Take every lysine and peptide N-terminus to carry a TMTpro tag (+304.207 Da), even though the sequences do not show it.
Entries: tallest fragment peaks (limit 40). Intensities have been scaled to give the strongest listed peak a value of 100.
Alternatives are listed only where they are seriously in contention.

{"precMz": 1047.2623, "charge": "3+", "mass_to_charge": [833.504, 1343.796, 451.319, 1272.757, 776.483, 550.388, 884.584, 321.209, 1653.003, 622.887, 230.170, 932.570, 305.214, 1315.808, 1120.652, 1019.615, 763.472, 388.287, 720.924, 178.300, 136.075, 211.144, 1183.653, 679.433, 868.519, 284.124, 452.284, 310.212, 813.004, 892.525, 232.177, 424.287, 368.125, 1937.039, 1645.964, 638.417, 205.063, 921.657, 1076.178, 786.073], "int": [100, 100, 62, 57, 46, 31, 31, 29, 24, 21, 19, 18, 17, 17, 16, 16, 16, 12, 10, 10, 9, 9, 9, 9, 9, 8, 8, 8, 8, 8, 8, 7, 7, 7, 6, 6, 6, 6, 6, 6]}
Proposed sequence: FKYPQAPIVM(+15.99)GYTSVGPEVK
Confidence: 99%
Modifications: oxidation on M10
Theoretical neutral mass: 3138.7609 Da
Precursor error: +1.3 ppm
Protein: Aldehyde oxidase 1 (Aox1, O54754)
Species: Mus musculus
Neutral mass: 3138.765 Da
Assignments: 136.075: imm. Y; 205.063: internal-M(+15.99)G; 211.144: internal-PI; 284.124: internal-GPE; 305.214: whole tag; 310.212: internal-PIV; 368.125: internal-M(+15.99)GY; 424.287: a1; 451.319: y1; 452.284: b1; 550.388: y2; 679.433: y3; 720.924: b7(2+); 776.483: y4; 833.504: y5; 884.584: b2; 932.570: y6; 1120.652: y8; 1272.757: b5; 1315.808: a6; 1343.796: b6; 1653.003: b9

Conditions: Sample organism: Mus musculus. Enzymatic digestion was performed using trypsin. Acquisition was done on Orbitrap Fusion Lumos.